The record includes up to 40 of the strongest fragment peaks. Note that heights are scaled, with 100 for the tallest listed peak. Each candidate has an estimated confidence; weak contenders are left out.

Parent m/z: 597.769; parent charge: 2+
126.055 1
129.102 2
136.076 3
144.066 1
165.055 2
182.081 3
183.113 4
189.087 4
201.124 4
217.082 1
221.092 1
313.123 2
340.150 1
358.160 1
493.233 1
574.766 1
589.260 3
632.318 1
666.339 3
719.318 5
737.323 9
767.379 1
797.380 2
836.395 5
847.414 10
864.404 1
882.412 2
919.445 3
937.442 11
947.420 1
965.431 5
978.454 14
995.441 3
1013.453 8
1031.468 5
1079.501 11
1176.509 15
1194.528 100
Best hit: DTMKRYSMY
Certainty: confident
Modifications: none
Calculated mass: 1193.5209 Da
Bond coverage: 7 of 8
From protein: Tripartite motif-containing protein 29 (TRIM29, Q14134)
Residues: 466-474
Identified fragments: y1 at 182.081, y2 at 313.123, y5 at 719.318, y6 at 847.414, y7 at 978.454, y8 at 1079.501, b2 at 217.082, b5 at 632.318, b7 at 882.412, b8 at 1013.453, b7-H2O at 864.404, b8-H2O at 995.441, a2 at 189.087, precursor-NH3²⁺ at 589.260, precursor at 1194.528, immonium Y at 136.076

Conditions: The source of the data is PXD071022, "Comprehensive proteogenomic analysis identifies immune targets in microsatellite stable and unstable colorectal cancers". Sample species: Homo sapiens. The sample: material: primary tumor tissue (large intestine); clinical group: colorectal adenocarcinoma; extract: HLA class I peptides (W6/32 immunoprecipitation). The spectra come from peptides that were not subjected to protease digestion. Instrument used: Orbitrap Ascend.